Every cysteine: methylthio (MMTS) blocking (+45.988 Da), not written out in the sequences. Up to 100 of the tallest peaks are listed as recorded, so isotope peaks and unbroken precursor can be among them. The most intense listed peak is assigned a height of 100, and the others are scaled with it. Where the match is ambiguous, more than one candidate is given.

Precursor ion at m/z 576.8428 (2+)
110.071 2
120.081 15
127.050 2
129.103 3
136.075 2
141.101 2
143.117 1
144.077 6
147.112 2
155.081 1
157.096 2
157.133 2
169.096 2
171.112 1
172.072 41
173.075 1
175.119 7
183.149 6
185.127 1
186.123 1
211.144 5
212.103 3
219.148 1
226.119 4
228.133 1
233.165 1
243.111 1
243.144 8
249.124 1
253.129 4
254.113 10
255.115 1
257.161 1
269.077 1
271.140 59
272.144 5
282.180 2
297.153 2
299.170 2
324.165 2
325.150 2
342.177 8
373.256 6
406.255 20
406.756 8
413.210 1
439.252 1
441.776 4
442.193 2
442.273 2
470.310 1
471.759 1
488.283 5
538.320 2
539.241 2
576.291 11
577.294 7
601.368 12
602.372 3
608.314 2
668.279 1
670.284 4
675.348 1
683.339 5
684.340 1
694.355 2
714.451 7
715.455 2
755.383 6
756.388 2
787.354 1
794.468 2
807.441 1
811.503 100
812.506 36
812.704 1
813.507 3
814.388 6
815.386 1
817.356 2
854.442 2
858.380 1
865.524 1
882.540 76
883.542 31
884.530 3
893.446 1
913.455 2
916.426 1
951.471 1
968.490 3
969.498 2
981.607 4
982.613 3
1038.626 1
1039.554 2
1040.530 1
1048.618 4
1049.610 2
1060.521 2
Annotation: 175.119: y1+, 373.256: y3+, 488.283: y4+, 601.368: y5+, 714.451: y6+, 811.503: y7+, 406.255: y7++, 882.540: y8+, 441.776: y8++, 981.607: y9+, 1038.626: y10+, 172.072: b2+, 271.140: b3+, 342.177: b4+, 257.161: y2-NH3+, 253.129: b3-H2O+, 254.113: b3-NH3+, 324.165: b4-H2O+, 325.150: b4-NH3+, 144.077: a2+, 243.144: a3+, 129.103: internal-GV-CO, 141.101: internal-AP-CO, 143.117: internal-VA-CO, 157.096: internal-GV, 169.096: internal-AP, 171.112: internal-VA, 183.149: internal-PI-CO, 211.144: internal-PI, 228.133: internal-GVA, 282.180: internal-API, 439.252: internal-PIID, 538.320: internal-PIIDV, 173.075: b2+ iso1, 255.115: b3-NH3+ iso1, 272.144: b3+ iso1, 406.756: y7++ iso1, 442.273: y8++ iso1, 602.372: y5+ iso1, 715.455: y6+ iso1, 812.506: y7+ iso1, 813.507: y7+ iso2, 883.542: y8+ iso1, 982.613: y9+ iso1
ID: NGVAPIIDVVR (prob. 0.99)
Error: +4.2 ppm | Cleavages seen: 9 of 10

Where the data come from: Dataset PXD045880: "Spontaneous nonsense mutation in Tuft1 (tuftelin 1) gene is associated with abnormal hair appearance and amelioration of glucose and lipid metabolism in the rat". Biological source: Rattus norvegicus. Experimental condition: strain: BXH6 recombinant inbred; material: liver; genotype: Tuft1 nonsense mutant. The proteins underwent trypsin digestion. Recorded with HCD fragmentation (instrument: Orbitrap Exploris 480).